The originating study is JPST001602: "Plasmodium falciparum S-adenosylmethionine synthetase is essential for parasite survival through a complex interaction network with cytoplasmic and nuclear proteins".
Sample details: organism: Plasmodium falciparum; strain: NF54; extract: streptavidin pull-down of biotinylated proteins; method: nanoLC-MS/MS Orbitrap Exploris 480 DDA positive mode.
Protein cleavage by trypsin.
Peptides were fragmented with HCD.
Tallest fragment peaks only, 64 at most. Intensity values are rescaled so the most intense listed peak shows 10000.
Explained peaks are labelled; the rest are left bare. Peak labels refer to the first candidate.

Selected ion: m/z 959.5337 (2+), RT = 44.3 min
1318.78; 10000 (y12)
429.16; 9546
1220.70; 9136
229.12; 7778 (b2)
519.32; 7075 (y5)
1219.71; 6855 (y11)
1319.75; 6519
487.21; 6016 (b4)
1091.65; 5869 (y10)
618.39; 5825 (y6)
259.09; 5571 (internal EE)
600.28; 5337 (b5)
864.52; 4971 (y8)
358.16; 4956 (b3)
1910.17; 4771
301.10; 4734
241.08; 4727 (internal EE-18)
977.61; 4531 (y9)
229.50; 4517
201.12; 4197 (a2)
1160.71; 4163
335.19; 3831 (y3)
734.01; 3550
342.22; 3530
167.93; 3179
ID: VEEELVQNIFVVAITSK
Confidence in the match: high, 99%
Mods: none
Chemical formula: C87H144N20O28
Monoisotopic mass: 1917.0459 Da
Precursor error: +3.6 ppm
Cleavages seen: 11 of 16
Residues whose order the peaks leave open: V1-E2, F10-V11, A13-I14, T15-K17